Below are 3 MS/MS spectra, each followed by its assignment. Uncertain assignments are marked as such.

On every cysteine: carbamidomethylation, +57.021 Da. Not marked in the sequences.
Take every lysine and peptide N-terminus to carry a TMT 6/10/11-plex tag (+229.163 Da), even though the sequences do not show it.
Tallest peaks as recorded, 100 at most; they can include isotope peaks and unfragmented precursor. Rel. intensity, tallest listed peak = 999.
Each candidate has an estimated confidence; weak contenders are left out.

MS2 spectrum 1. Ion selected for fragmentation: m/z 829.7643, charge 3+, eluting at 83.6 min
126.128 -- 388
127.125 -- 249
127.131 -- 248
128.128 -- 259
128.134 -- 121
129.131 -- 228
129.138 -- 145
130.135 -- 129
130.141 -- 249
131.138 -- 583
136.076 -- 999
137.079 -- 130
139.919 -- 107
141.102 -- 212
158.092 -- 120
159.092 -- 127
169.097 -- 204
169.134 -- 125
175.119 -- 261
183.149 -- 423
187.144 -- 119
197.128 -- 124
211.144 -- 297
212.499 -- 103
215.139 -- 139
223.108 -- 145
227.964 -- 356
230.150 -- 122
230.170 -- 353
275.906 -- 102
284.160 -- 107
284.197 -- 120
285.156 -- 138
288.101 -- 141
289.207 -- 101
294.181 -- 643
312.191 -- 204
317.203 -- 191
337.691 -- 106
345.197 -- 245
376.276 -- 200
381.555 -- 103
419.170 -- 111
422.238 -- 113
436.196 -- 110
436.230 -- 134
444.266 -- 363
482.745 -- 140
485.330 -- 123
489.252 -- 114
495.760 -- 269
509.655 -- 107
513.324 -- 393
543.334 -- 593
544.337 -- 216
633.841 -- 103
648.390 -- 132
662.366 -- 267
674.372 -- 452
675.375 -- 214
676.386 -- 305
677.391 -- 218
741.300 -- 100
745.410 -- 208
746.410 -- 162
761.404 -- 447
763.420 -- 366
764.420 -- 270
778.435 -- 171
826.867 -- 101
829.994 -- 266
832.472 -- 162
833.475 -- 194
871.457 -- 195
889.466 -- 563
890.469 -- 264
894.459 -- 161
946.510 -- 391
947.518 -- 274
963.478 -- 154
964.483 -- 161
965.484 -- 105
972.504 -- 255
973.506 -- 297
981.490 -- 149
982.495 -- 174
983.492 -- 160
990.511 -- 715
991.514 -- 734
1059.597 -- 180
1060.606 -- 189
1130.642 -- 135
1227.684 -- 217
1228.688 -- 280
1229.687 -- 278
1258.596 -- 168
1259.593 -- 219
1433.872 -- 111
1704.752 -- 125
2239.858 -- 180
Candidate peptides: {"SPVYSMSYNPALNAVLICTR as its M+2 isotope": "98%"}
Elemental formula: C107[13C]4H178N27[15N]O32S2
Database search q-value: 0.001
Peak assignments:
- 175.119: y1
- 436.196: y3
- 662.366: y5
- 832.472: y7
- 946.510: y8
- 1059.597: y9
- 1130.642: y10
- 1227.684: y11
- 317.203: b1
- 513.324: b3
- 676.386: b4
- 763.420: b5
- 894.459: b6
- 981.490: b7
- 1258.596: b9
- 158.092: y1-NH3
- 419.170: y3-NH3
- 745.410: b5-H2O
- 963.478: b7-H2O
- 289.207: a1
- 485.330: a3
- 648.390: a4
- 284.197: int. AVL
- 285.156: int. NAV
- 136.076: immonium Y
- 230.170: tag ion
- 126.128: reporter ion
- 127.125: reporter ion
- 127.131: reporter ion
- 128.128: reporter ion
- 128.134: reporter ion
- 129.131: reporter ion
- 129.138: reporter ion
- 130.135: reporter ion
- 130.141: reporter ion
- 131.138: reporter ion
- 137.079: immonium Y M+1
- 677.391: b4 M+1
- 746.410: b5-H2O M+1
- 764.420: b5 M+1
- 833.475: y7 M+1
- 947.518: y8 M+1
- 964.483: b7-H2O M+1
- 965.484: b7-H2O M+2
- 982.495: b7 M+1
- 983.492: b7 M+2
- 1060.606: y9 M+1
- 1228.688: y11 M+1
- 1229.687: y11 M+2
- 1259.593: b9 M+1

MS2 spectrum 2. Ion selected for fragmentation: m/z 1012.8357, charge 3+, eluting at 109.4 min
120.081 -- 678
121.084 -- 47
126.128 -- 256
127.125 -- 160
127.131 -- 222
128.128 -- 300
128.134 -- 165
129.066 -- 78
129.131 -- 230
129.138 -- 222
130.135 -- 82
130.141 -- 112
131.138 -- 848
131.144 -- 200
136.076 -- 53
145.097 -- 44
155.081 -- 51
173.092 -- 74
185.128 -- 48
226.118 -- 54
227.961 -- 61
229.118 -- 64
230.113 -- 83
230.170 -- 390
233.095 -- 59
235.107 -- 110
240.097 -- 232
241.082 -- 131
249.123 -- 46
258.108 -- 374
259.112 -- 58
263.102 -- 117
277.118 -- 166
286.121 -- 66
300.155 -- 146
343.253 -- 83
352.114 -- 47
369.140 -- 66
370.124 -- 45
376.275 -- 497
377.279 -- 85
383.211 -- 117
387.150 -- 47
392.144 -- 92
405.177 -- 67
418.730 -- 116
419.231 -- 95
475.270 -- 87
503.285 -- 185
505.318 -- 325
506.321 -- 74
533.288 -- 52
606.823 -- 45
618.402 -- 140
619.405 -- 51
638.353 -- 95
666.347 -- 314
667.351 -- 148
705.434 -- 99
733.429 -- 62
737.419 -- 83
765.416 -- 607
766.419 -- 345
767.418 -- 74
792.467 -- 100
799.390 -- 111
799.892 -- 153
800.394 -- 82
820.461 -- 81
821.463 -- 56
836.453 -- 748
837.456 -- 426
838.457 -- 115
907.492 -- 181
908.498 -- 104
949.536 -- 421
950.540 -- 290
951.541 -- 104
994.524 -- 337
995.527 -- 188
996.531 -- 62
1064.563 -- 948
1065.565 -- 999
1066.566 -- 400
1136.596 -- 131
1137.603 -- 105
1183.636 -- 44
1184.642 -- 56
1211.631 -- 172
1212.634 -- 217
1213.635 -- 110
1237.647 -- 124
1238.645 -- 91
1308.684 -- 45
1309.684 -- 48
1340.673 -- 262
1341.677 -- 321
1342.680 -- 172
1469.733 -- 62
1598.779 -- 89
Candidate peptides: {"LCYVALDFEQEMATAASSS[Formyl]SLEK": "30%", "LCYVALDFEQEMATAASSSS[Formyl]LEK": "30%", "LCYVALDFEQEMATAASS[Formyl]SSLEK": "25%"}
Peak assignments (top candidate):
- 376.275: y1
- 505.318: y2
- 618.402: y3
- 705.434: y4
- 820.461: y5
- 907.492: y6
- 994.524: y7
- 1065.565: y8
- 533.288: y8++
- 1136.596: y9
- 1237.647: y10
- 1308.684: y11
- 343.253: b1
- 503.285: b2
- 666.347: b3
- 765.416: b4
- 836.453: b5
- 949.536: b6
- 1064.563: b7
- 1211.631: b8
- 1340.673: b9
- 638.353: a3
- 737.419: a4
- 1183.636: a8
- 145.097: int. AT-CO
- 155.081: int. AT-H2O
- 173.092: int. AT
- 185.128: int. AL
- 229.118: int. LD
- 230.113: int. AAS
- 235.107: int. DF-CO
- 240.097: int. EQ-H2O
- 249.123: int. FE-CO
- 258.108: int. EQ
- 263.102: int. DF
- 277.118: int. FE
- 300.155: int. ALD
- 369.140: int. EQE-H2O
- 387.150: int. EQE
- 392.144: int. DFE
- 405.177: int. FEQ
- 120.081: immonium F
- 136.076: immonium Y
- 230.170: tag ion
- 126.128: reporter ion
- 127.125: reporter ion
- 127.131: reporter ion
- 128.128: reporter ion
- 128.134: reporter ion
- 129.131: reporter ion
- 129.138: reporter ion
- 130.135: reporter ion
- 130.141: reporter ion
- 131.138: reporter ion
- 131.144: reporter ion
- 121.084: immonium F M+1
- 259.112: int. EQ M+1
- 377.279: y1 M+1
- 506.321: y2 M+1
- 619.405: y3 M+1
- 667.351: b3 M+1
- 766.419: b4 M+1
- 767.418: b4 M+2
- 821.463: y5 M+1
- 837.456: b5 M+1
- 838.457: b5 M+2
- 908.498: y6 M+1
- 950.540: b6 M+1
- 951.541: b6 M+2
- 995.527: y7 M+1
- 996.531: y7 M+2
- 1066.566: y8 M+1
- 1137.603: y9 M+1
- 1184.642: a8 M+1
- 1212.634: b8 M+1
- 1213.635: b8 M+2
- 1238.645: y10 M+1
- 1309.684: y11 M+1
- 1341.677: b9 M+1
- 1342.680: b9 M+2

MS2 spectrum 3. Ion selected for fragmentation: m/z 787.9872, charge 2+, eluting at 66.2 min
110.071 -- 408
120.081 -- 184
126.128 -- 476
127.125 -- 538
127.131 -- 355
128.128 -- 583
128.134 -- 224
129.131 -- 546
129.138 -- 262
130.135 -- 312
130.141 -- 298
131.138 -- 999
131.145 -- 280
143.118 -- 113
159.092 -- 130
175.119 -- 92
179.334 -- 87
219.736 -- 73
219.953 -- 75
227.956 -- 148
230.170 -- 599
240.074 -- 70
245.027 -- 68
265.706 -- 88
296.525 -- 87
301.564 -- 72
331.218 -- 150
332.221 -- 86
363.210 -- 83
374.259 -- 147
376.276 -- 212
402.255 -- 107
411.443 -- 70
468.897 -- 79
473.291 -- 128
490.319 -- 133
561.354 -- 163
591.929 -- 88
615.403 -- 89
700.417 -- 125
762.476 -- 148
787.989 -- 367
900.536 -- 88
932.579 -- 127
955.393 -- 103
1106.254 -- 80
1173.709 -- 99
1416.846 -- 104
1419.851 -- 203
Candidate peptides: {"TAAGLGLSIAGGK as its M+1 isotope": "99%"}
Elemental formula: C64[13C]8H126N16[15N]2O20
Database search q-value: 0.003
Peak assignments:
- 376.276: y1
- 490.319: y3
- 561.354: y4
- 331.218: b1
- 402.255: b2
- 473.291: b3
- 700.417: b6
- 900.536: b8
- 374.259: a2
- 230.170: tag ion
- 126.128: reporter ion
- 127.125: reporter ion
- 127.131: reporter ion
- 128.128: reporter ion
- 128.134: reporter ion
- 129.131: reporter ion
- 129.138: reporter ion
- 130.135: reporter ion
- 130.141: reporter ion
- 131.138: reporter ion
- 131.145: reporter ion

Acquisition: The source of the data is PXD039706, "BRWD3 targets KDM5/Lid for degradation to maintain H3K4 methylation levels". Sample source (organism): Drosophila melanogaster. 18-24 h embryos lysed in NP40 buffer; anti-HA magnetic bead IP; methanol/chloroform precipitation, trypsin digestion, TMT10plex labelling, pooled; MudPIT (C18/SCX) nanoLC-MS/MS with data-dependent HCD on Orbitrap. Sample conditions: material: embryos; time: 18-24 h after egg laying; extract: anti-HA immunoprecipitation; mixed conditions: BRWD3-HA IP and Oregon-R control IP, 3 replicates each. For digestion, trypsin was used. The instrument was Orbitrap Fusion, and the fragmentation method was HCD.